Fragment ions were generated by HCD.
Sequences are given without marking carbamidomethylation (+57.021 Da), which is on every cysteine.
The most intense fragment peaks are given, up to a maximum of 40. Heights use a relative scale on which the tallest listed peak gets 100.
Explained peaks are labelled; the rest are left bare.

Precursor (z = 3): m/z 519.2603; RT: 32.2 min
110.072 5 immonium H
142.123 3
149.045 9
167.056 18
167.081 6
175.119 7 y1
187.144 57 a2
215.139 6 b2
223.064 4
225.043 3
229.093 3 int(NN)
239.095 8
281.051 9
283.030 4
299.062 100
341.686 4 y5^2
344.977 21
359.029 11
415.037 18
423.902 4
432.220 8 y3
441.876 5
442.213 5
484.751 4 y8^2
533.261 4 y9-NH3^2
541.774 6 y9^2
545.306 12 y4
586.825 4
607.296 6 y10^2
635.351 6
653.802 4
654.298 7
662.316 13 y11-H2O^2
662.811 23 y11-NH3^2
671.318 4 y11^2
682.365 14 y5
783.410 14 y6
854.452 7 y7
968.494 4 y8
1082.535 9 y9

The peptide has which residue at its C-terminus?
It is arginine (R).

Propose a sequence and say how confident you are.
{"TIQMNNATHLQER": "99%"}

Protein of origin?
Gamma-aminobutyric acid receptor subunit gamma-2 (GABRG2, P18507), residues 396 to 408.

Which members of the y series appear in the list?
y1, y3, y4, y5, y6, y7, y8, y9, y10 and y11.

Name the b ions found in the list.
b2.